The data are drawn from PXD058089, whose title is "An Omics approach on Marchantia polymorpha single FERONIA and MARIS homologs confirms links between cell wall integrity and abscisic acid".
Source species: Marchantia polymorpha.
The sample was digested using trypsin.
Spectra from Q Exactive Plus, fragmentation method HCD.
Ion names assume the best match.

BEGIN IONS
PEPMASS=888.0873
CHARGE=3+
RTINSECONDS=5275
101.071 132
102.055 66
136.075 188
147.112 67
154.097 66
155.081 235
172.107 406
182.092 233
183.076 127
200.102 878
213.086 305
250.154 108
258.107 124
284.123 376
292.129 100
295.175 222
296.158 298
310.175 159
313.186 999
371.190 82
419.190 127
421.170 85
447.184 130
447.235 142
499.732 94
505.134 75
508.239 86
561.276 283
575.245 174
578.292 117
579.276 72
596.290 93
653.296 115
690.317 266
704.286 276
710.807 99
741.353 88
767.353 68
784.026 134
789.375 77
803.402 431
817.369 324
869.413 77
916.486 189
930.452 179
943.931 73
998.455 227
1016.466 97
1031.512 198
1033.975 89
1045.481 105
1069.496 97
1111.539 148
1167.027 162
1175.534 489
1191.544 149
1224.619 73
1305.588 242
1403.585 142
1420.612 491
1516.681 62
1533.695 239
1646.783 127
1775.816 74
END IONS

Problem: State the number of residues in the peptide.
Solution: 22 residues.

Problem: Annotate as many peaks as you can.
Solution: 101.07 a1, 102.06 immonium E, 136.08 immonium Y, 147.11 y1, 172.11 a2, 182.09 b2-H2O, 183.08 b2-NH3, 200.10 b2, 213.09 int(PD), 258.11 int(QE), 284.12 int(PDA), 292.13 int(YQ), 295.18 b3-H2O, 296.16 b3-NH3, 310.18 y2, 313.19 b3, 371.19 int(QEL), 421.17 int(YQE), 447.18 int(PDAY), 447.24 y3, 505.13 int(DNC[Carbamidomethyl]D), 508.24 b5-NH3, 561.28 y4, 575.25 int(PDAYQ), 578.29 b6-H2O, 579.28 b6-NH3, 653.30 y10^2, 690.32 y5, 704.29 int(PDAYQE), 710.81 y11^2, 741.35 b7-H2O, 767.35 y12^2, 784.03 y19^3, 803.40 y6, 869.41 b8-H2O, 916.49 y7, 943.93 y15-NH3^2, 998.46 b9-H2O, 1016.47 b9, 1031.51 y8, 1033.98 y16^2, 1069.50 y17^2, 1111.54 b10-H2O, 1167.03 y19-NH3^2, 1175.53 y19^2, 1191.54 y9, 1224.62 b11-H2O, 1305.59 y10, 1403.59 y11-NH3, 1420.61 y11, 1516.68 y12-NH3, 1533.70 y12, 1646.78 y13, 1775.82 y14

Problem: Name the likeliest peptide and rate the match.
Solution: QALPDAYQELIDNC[Carbamidomethyl]DILENHYK 99%